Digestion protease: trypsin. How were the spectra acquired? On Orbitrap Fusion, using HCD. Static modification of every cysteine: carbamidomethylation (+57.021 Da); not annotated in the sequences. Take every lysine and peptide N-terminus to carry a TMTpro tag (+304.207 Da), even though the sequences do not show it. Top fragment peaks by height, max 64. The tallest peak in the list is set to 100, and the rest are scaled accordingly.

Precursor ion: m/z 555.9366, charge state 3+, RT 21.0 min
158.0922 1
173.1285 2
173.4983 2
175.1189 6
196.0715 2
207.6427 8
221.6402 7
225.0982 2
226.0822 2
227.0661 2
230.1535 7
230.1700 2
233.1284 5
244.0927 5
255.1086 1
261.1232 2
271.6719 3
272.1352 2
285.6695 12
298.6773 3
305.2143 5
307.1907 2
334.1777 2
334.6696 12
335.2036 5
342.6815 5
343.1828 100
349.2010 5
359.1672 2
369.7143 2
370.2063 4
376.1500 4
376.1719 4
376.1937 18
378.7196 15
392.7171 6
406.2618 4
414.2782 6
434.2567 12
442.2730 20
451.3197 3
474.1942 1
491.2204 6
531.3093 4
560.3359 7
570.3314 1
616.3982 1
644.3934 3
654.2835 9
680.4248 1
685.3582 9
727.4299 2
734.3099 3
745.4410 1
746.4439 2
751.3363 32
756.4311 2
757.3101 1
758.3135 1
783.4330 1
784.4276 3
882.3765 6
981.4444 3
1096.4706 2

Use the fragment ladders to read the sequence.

The neutral mass of the precursor (m/z 555.9366, 3+) is 1664.788 Da.

The y ladder begins at 19.018 (water plus a proton) and is read from the C-terminus:
y1 175.1189: +156.1011 = R
y3 376.1937: +201.0748 = a gap, perhaps N + S
y4 491.2204: +115.0267 = D
y5 654.2835: +163.0631 = Y
y6 751.3363: +97.0528 = P
y7 882.3765: +131.0402 = M
y8 981.4444: +99.0679 = V
y9 1096.4706: +115.0262 = D
Spacing between the final y ion and MH+: 569.32 = a gap, perhaps H + Q, after taking off the terminal +304.21

b series, N-terminal residue first, counted from a proton (1.007):
b1 442.2730: +441.2657 = H with the terminal +304.21
b2 570.3314: +128.0584 = Q
b3 685.3582: +115.0268 = D
b4 784.4276: +99.0694 = V

These steps get as far as HQDVMPYD<201.0748>R, leaving the gaps open.

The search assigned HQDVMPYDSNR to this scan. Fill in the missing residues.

SN weighs 201.075, for the gap of 201.0748.
Peptide mass: 1664.790 Da (calculated).

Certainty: firm, 99%
Peak assignments: y1-NH3 (158.0922) | y1 (175.1189) | b1(2+) (221.6402) | int(PY-CO) (233.1284) | int(QD) (244.0927) | int(PY) (261.1232) | y2-NH3 (272.1352) | b2(2+) (285.6695) | whole tag (305.2143) | b3-H2O(2+) (334.1777) | b3-NH3(2+) (334.6696) | b3(2+) (343.1828) | y3-NH3 (359.1672) | int(PYD) (376.1500) | y6(2+) (376.1719) | y3 (376.1937) | b4(2+) (392.7171) | a1 (414.2782) | b1 (442.2730) | y4-NH3 (474.1942) | y4 (491.2204) | b2 (570.3314) | y5 (654.2835) | b3 (685.3582) | y6-NH3 (734.3099) | y6 (751.3363) | a4 (756.4311) | b4 (784.4276) | y7 (882.3765) | y8 (981.4444) | y9 (1096.4706)